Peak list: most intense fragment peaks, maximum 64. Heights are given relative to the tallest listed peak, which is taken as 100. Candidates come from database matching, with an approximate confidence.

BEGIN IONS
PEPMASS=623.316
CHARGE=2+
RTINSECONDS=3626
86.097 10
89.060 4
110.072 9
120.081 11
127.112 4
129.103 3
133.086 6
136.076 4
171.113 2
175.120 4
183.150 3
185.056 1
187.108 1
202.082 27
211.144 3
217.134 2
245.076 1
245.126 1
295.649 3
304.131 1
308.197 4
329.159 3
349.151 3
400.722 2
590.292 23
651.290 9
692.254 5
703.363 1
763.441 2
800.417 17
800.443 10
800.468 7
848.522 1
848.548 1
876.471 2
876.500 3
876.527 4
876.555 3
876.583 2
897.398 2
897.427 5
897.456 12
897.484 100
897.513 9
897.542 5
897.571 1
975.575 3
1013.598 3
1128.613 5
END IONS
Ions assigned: 175.120 is y1, 590.292 is y6, 295.649 is y6++, 800.417 is y8, 400.722 is y8++, 897.484 is y9, 202.082 is b2, 349.151 is b3, 897.456 is b9, 245.126 is y2-NH3, 185.056 is b2-NH3, 183.150 is PL-CO internal, 211.144 is PL internal, 308.197 is PPL internal, 86.097 is imm(L/I), 120.081 is imm(F)
Match: SNFPPLPGSSSR
Posterior probability: 99%
Mods: none
Elemental formula: C54H84N16O18
Matched intensity: 65%
Backbone bonds with an ion: 6 of 11
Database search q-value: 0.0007
Protein: La-related protein 4 (LARP4, Q71RC2)
Organism: Homo sapiens
Measured neutral mass: 1244.617 Da
Stretches of unproven order: S1-N2, P5-L6, P7-S9

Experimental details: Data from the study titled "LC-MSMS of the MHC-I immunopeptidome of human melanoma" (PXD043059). Origin (species): Homo sapiens. Recorded for this sample: extract: MHC class I immunoprecipitated peptides. Digestion protocol: none (no protease). Acquired on orbitrap.